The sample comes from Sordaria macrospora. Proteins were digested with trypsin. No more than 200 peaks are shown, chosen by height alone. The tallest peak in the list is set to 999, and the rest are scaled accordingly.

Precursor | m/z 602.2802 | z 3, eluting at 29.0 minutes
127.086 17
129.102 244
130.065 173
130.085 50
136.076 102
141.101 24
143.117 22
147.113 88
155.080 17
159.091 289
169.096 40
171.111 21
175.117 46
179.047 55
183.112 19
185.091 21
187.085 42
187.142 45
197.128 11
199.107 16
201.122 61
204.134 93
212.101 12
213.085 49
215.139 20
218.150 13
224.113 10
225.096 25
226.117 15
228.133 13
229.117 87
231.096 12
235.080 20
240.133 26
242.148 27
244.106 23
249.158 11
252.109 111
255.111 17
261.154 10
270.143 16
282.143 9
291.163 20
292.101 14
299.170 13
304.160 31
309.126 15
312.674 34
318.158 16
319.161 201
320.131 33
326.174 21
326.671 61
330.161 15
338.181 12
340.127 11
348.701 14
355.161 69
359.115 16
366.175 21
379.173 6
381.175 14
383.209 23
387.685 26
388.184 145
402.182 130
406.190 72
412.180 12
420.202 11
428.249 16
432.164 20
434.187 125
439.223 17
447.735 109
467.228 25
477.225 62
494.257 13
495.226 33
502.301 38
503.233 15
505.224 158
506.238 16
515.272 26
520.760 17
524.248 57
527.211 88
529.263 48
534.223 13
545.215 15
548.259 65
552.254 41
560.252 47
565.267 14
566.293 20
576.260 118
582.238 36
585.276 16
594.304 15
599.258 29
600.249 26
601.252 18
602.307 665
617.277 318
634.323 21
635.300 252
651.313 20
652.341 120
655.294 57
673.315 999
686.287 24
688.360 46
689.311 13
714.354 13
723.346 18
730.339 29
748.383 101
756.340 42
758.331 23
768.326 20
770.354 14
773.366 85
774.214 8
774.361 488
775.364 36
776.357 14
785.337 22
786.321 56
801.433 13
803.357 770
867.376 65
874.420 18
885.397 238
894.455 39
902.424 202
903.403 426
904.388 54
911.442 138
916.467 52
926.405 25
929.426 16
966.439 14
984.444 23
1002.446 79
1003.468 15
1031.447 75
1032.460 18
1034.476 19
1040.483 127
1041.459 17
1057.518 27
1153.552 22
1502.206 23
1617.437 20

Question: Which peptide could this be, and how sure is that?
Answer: NHGPPGGWVETPAADGDK - 99%

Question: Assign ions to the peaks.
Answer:
| m/z | ion |
|---|---|
| 147.113 | y1 |
| 319.161 | y3 |
| 434.187 | y4 |
| 505.224 | y5 |
| 576.260 | y6 |
| 673.315 | y7 |
| 774.361 | y8 |
| 387.685 | y8 2+ |
| 903.403 | y9 |
| 252.109 | b2 |
| 309.126 | b3 |
| 503.233 | b5 |
| 560.252 | b6 |
| 617.277 | b7 |
| 803.357 | b8 |
| 402.182 | b8 2+ |
| 902.424 | b9 |
| 129.102 | y1-H2O |
| 130.085 | y1-NH3 |
| 379.173 | y8-NH3 2+ |
| 235.080 | b2-NH3 |
| 292.101 | b3-NH3 |
| 600.249 | b7-NH3 |
| 885.397 | b9-NH3 |
| 224.113 | a2 |
| 775.364 | a8 |
| 127.086 | internal GP-CO |
| 141.101 | internal PA-CO |
| 155.080 | internal GP |
| 169.096 | internal PA |
| 171.111 | internal TP-CO |
| 199.107 | internal TP |
| 201.122 | internal VE-CO |
| 212.101 | internal PGG |
| 213.085 | internal ET-H2O |
| 229.117 | internal VE |
| 231.096 | internal ET |
| 240.133 | internal PAA |
| 244.106 | internal GW |
| 270.143 | internal TPA |
| 355.161 | internal PAAD |
| 412.180 | internal PAADG |
| 527.211 | internal PAADGD |
| 594.304 | internal PPGGWV |
| 159.091 | imm(W) |
| 601.252 | b7-NH3 isotope |
Probable second peptide in the scan: KAIDSHLEYISAASDGK, 3+, precursor 602.31. Ions: y2 204.134, y4 406.190, b4 428.249, y7 635.300, b6 652.341, y8 748.383, y9 911.442, y10 1040.483